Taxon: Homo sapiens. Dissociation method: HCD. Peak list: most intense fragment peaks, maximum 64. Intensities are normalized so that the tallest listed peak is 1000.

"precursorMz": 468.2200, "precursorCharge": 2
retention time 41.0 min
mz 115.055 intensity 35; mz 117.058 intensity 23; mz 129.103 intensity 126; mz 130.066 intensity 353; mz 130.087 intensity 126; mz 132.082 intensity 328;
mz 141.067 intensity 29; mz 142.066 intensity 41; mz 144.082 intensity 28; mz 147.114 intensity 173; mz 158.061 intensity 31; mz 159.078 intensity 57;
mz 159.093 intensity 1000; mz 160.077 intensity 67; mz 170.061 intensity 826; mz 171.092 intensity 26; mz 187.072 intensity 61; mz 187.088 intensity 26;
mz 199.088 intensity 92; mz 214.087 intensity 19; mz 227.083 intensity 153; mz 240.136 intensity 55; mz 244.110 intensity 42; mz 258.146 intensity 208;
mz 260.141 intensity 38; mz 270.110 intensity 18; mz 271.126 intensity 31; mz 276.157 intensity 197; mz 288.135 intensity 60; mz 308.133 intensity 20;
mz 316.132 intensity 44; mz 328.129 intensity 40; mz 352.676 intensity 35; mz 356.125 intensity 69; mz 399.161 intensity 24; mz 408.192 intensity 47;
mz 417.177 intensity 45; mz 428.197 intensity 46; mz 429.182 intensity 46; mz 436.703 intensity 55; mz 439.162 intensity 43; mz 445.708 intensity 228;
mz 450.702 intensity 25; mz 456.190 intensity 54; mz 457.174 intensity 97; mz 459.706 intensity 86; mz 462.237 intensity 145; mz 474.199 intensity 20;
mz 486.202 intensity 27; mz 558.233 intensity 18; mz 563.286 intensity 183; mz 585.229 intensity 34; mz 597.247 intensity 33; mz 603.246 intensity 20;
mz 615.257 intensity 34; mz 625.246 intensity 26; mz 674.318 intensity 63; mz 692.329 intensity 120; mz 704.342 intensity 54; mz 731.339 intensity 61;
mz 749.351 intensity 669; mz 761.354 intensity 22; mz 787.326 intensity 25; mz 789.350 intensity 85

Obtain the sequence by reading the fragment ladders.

At charge 2+, a precursor m/z of 468.2200 gives a neutral mass of 934.425 Da.

The y ions, taken from the C-terminus, build up from water plus a proton (19.018):
y1 147.114: +128.096 = K
y2 276.157: +129.043 = E
y3 462.237: +186.080 = W
y4 563.286: +101.049 = T
y5 692.329: +129.043 = E
y6 749.351: +57.022 = G
Between the last y ion and the whole peptide (MH+): 186.08 = W

b series, read from the N-terminus, starting from a proton (1.007):
b2 244.110: +243.103 = a gap (could be D + K, or D + Q, or E + N, or G + W, in either order)
b4 474.199: +230.089 = a gap (could be E + T, or M + V, in either order)
Beyond the last b ion, up to the whole peptide (MH+, less water): 443.22 = a gap of unknown composition

Match: WGETWEK, calculated mass 934.418 Da.

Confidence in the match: very high
Assignments:
129.103 y1-H2O
130.087 y1-NH3
147.114 y1
159.078 int. GE-CO
159.093 W immonium
187.072 int. GE
244.110 b2
258.146 y2-H2O
260.141 int. TW-CO
276.157 y2
288.135 int. TW
316.132 int. WE
417.177 int. ETW
456.190 b4-H2O
459.706 p-NH3²⁺
462.237 y3
474.199 b4
563.286 y4
674.318 y5-H2O
692.329 y5
731.339 y6-H2O
749.351 y6